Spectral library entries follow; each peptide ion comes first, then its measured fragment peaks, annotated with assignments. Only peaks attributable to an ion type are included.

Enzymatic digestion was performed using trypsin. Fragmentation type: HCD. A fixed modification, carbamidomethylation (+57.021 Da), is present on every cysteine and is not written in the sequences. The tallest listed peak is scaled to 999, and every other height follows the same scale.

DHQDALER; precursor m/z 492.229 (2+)
158.092 39 y1-NH3+
175.119 257 y1+
225.098 287 a2+
235.082 173 b2-H2O+
244.092 16 internal-QD
253.093 999 b2+
266.123 21 internal-HQ
287.135 44 y2-NH3+
304.161 51 y2+
315.132 35 internal-QDA
363.140 73 b3-H2O+
364.123 19 b3-NH3+
381.150 108 b3+
400.220 22 y3-NH3+
417.248 45 y3+
434.717 255 y7++
478.167 37 b4-H2O+
483.226 190 precursor-H2O++
488.282 435 y4+
496.179 51 b4+
549.203 17 b5-H2O+
567.217 49 b5+
586.282 18 y5-NH3+
603.309 491 y5+
680.297 38 b6+
713.359 89 y6-H2O+
714.343 257 y6-NH3+
731.367 772 y6+
Confidence: confident

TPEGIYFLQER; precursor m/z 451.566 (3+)
158.092 47 y1-NH3+
175.119 364 y1+
199.108 64 b2+
227.103 63 internal-PE
284.123 216 internal-PEG
304.161 132 y2+
385.173 109 b4+
415.197 221 y3-NH3+
432.220 999 y3+
470.263 320 a5+
480.245 67 b5-H2O+
498.257 206 b5+
545.304 700 y4+
643.303 118 b6-H2O+
661.326 223 b6+
692.371 326 y5+
Confidence: confident